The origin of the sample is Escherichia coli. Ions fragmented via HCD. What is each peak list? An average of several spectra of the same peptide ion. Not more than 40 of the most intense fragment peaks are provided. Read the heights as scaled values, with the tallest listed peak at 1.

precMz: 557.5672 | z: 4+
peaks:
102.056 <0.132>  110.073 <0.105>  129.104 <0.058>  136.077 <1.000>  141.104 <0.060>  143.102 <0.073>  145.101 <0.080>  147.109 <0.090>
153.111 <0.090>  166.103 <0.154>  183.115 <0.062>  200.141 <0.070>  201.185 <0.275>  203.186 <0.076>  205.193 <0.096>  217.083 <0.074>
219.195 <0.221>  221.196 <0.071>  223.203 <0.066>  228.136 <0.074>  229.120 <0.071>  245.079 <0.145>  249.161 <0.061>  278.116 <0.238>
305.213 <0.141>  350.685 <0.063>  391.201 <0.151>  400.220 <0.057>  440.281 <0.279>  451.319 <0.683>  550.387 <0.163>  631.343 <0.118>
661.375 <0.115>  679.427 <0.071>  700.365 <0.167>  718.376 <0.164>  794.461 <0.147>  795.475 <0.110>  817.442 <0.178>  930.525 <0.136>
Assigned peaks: y1 451.319, y2 550.387, y3 679.427, y4 794.461, b2 631.343, b3 718.376, b4 817.442, b5 930.525, b3-18 700.365, a1 440.281, NL-28 internal 200.141, DE-28 internal 217.083, NL internal 228.136, ID internal 229.120, DE internal 245.079, YN internal 278.116, IYN internal 391.201, imm. E 102.056, imm. Y 136.077, whole tag 305.213, y4 iso1 795.475
Likeliest peptide: [+304.2054]-YYSVIYNLIDEVK[+304.2054]
Certainty: 99%
Chemical formula: C91[13C]14H163N21[15N]2O29; Theoretical neutral mass: 2226.2397 Da; Matched intensity: 70%; Protein match: Translation initiation factor IF-2 (infB, P0A705); Taxon: Escherichia coli; Stretches of unproven order: Y1-Y2, Y6-I9